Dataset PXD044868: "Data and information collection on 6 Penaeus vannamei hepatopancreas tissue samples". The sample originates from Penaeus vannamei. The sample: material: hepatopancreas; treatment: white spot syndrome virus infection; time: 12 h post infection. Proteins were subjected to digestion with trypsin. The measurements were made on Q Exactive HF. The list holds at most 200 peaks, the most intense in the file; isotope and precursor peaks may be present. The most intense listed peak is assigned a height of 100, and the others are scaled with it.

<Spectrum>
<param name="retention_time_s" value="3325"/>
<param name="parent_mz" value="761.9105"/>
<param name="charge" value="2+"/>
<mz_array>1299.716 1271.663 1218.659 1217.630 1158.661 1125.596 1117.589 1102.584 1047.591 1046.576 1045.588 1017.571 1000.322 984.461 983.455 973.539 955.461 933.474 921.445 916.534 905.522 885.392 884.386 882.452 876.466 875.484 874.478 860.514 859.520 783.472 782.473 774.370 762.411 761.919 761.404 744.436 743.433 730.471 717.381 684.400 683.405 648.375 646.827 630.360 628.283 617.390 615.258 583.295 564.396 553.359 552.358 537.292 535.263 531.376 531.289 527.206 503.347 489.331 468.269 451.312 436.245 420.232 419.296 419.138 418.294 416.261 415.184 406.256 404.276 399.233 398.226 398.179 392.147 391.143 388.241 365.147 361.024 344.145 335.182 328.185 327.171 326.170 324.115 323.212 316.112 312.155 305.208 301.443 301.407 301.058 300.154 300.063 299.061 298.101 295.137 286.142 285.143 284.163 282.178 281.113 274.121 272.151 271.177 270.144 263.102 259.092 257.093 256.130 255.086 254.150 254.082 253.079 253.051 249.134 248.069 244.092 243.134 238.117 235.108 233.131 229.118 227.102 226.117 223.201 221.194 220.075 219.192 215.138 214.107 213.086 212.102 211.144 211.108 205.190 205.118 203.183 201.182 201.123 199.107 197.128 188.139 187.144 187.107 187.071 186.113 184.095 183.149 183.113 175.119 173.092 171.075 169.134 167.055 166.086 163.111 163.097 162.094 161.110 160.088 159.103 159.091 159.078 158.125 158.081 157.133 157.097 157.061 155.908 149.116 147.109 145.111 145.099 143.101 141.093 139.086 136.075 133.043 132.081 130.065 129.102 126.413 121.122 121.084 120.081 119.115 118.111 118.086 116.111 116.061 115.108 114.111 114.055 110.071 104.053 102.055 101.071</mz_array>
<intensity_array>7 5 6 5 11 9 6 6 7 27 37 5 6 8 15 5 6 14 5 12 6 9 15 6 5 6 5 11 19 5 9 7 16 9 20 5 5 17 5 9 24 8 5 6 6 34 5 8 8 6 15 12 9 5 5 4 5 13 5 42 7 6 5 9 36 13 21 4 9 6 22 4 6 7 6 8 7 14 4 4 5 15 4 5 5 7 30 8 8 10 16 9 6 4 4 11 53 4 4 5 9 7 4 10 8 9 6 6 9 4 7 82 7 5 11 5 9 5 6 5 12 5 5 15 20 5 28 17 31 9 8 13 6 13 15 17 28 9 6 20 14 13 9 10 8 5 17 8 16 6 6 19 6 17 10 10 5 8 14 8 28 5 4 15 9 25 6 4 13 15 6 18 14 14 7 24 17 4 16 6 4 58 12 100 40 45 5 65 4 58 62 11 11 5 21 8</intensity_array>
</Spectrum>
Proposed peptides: {"(itraq8)-LAQIEGELC(cam)SV": "90%"}
Chemical formula: C58[13C]7H111N16[15N]O22S
Calculated mass: 1521.8015 Da
Error: +3.2 ppm
Cleavages seen: 8 of 10
Species: Penaeus vannamei
Specificity: one end was not made by the enzyme
Order not fixed by the main ion series: E7-L8, S10-V11
What each peak is: imm Q 101.071, imm E 102.055, reporter 114.111, reporter 115.108, reporter 116.111, reporter 118.111, reporter 119.115, reporter 121.122, imm C(cam) 133.043, y2-H2O+ 187.107, y2+ 205.118, y3+ 365.147, b1+ 418.294, b1+ 13C 419.296, b2+ 489.331, b3+ 617.390, b4+ 730.471, b5+ 859.520, b6+ 916.534, b8+ 1158.661